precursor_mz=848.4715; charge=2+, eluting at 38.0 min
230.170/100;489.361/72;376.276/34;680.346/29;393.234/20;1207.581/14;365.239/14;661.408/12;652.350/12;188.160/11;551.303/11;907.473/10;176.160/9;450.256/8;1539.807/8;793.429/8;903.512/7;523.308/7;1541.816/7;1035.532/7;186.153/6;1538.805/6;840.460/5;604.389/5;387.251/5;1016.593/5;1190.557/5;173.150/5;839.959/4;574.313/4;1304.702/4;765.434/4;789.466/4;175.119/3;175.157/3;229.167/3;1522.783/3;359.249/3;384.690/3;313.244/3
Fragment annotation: 376.276 [y1 +K(tmt)], 489.361 [y2 +L], 604.389 [y3 +D], 661.408 [y4 +G], 789.466 [y5 +Q], 903.512 [y6 +N], 1016.593 [y7 +L], 393.234 [b1 +(tmt)-Y], 450.256 [b2 +G], 551.303 [b3 +T], 680.346 [b4 +E], 793.429 [b5 +L], 907.473 [b6 +N], 1035.532 [b7 +Q], 1207.581 [b9 +GD], 359.249 [y1-NH3], 1190.557 [b9-NH3], 365.239 [a1], 523.308 [a3], 652.350 [a4], 765.434 [a5], 839.959 [parent-NH3(2+)], 230.170 [whole tag], 840.460 [parent-NH3(2+)+i]
Likeliest peptide: (tmt)-YGTELNQGDLK(tmt)
Conf.: very high
PTMs: a TMT 6/10/11-plex tag on the N-terminus and a TMT 6/10/11-plex tag on K11; Molecular formula: C69[13C]8H124N16[15N]2O24; Calculated mass: 1694.9245 Da; Bond coverage: 10 of 10; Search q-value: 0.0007; Species: Mus musculus; Residues the ladder does not order: none

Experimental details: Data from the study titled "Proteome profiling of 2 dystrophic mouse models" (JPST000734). Species of origin: Mus musculus. Conditions of this sample: strain: C57BL/6 background; material: tibialis anterior muscle; health: mixed: healthy and Duchenne muscular dystrophy models; time: 80 weeks of age; multiplexed genotypes: wild type, mdx, mdx52 (3 mice each); fraction: IEF fraction 39. Peptides were generated by digestion with trypsin. The peptide ions were fragmented by HCD; the mass spectrometer was Q Exactive.